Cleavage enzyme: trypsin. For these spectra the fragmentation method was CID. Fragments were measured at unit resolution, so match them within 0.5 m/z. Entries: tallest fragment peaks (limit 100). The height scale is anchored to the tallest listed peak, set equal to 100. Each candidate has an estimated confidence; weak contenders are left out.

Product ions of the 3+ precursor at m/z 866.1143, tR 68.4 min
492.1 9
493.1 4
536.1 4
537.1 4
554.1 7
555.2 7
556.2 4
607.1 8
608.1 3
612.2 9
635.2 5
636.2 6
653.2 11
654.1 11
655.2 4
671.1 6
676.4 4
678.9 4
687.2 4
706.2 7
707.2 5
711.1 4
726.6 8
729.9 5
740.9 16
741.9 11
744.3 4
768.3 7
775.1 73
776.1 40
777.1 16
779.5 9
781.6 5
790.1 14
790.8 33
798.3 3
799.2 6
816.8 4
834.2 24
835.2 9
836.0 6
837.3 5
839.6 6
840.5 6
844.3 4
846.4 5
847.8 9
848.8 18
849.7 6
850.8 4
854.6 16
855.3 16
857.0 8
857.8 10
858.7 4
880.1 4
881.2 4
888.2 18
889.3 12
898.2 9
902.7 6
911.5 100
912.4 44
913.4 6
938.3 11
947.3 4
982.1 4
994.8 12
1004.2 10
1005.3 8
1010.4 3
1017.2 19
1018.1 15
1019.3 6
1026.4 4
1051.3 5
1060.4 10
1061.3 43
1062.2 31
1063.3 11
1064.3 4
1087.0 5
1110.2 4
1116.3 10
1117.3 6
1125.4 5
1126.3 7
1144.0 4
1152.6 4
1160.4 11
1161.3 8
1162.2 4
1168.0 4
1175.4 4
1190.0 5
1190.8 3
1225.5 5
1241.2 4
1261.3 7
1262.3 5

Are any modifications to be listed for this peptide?
The answer is no.

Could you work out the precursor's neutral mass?
The expression (m/z − 1.00728) × 3 evaluates to 2595.321 Da.

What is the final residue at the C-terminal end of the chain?
Lysine, i.e. K.

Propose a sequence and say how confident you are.
KLEEEPIAEAIQEVEIPTTEEAK
Posterior probability: 99%
Other contenders: none

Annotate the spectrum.
- b11^2, 612.2
- b13^2, 740.9
- y7, 775.1
- y7 isotope, 776.1
- y14^2, 779.5
- b14^2, 790.8
- b15^2, 855.3
- y8, 888.2
- y8 isotope, 889.3
- b16^2, 911.5
- y9, 1017.2
- y9 isotope, 1018.1
- b19^2, 1061.3
- y10, 1116.3
- y10 isotope, 1117.3

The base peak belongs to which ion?
m/z 911.5 is identified as b16^2, representing the first 16 residues (KLEEEPIAEAIQEVEI), charge 2+.